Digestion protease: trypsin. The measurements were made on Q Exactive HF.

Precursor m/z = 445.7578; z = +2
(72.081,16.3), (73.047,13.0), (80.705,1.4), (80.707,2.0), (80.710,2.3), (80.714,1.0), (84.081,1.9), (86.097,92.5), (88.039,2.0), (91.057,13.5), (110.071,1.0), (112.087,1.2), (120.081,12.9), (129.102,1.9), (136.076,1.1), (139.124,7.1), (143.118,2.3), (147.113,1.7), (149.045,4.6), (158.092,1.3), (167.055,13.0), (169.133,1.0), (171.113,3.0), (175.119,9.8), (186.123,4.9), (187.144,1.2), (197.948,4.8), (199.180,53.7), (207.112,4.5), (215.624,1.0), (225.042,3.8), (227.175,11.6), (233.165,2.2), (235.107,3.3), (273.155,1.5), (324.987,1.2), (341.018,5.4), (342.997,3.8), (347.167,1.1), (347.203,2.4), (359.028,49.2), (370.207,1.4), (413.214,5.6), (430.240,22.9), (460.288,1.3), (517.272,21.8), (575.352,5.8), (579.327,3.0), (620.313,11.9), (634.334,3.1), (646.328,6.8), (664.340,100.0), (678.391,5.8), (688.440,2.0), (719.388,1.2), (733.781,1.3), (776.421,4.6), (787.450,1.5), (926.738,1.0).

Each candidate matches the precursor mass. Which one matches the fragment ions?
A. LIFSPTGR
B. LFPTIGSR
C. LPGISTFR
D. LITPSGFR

Chosen: A (LIFSPTGR).

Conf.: high
Assignments: 664.34 (y6) | 86.10 (Imm-L/I) | 199.18 (a2) | 430.24 (y4) | 517.27 (y5) | 120.08 (Imm-F) | 227.18 (b2) | 175.12 (y1) | 646.33 (y6-H2O) | 413.21 (y4-NH3) | 207.11 (y4-NH3^2) | 235.11 (int FS) | 158.09 (y1-NH3) | 112.09 (Imm-R-NH3) | 215.62 (y4^2)